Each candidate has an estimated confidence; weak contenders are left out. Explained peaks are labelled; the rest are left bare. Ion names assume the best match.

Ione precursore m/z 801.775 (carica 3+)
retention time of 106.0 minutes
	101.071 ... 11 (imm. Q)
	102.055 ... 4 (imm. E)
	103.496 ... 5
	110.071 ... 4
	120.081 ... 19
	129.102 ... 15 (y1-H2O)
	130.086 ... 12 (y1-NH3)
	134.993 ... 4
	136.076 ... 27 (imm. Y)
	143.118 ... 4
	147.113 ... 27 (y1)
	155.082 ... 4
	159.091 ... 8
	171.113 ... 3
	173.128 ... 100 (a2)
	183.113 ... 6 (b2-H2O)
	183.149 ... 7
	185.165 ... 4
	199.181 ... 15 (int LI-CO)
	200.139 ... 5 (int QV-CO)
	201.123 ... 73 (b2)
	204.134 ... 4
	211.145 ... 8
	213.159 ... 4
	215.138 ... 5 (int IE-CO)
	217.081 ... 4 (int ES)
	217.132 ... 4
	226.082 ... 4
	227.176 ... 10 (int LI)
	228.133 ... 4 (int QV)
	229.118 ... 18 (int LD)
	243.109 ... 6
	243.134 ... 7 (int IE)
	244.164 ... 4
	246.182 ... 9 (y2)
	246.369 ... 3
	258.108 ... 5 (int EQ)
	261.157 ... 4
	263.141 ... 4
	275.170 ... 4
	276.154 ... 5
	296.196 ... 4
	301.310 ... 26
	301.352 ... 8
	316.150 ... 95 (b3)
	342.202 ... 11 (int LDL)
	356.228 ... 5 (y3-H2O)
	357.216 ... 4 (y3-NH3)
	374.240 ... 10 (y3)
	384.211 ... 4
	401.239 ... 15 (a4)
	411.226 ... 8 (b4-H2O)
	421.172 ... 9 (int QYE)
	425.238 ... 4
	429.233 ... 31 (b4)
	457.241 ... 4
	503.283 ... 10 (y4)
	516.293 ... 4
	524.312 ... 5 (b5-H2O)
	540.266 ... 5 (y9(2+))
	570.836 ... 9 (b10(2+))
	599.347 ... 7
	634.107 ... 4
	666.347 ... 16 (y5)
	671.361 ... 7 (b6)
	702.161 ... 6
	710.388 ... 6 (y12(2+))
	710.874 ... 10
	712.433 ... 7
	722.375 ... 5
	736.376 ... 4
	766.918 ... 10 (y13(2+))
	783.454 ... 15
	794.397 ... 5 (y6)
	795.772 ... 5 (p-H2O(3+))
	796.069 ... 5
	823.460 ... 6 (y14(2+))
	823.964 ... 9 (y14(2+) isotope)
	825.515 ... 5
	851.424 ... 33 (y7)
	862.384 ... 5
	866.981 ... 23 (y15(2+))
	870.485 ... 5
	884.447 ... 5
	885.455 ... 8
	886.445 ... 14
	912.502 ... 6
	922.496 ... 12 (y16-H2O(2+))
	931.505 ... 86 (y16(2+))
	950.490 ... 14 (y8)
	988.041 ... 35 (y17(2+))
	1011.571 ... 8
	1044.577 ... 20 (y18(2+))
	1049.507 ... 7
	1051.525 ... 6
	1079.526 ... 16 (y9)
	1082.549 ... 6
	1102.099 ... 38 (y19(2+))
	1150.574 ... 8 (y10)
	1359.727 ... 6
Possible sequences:
  SLDLIESLLRLAEVGQYEQVK 99%
Share of listed intensity explained: 74%
Cleavages seen: 19 of 20
From protein: CCR4-NOT transcription complex subunit 1 (Cnot1, Q6ZQ08)
Protein positions: 450-470
Order taken from the database: S1-L2

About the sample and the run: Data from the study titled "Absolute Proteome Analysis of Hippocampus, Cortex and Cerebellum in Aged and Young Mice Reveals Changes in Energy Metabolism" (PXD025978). The specimen is from Mus musculus. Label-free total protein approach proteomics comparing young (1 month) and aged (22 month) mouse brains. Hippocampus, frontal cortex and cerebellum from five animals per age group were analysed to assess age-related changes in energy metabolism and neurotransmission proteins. Sample conditions: strain: C57BL/10J; extract: SDS lysate, MED FASP LysC and trypsin digest. Proteins were proteolysed with trypsin. Spectra from Q Exactive HF, fragmentation method HCD.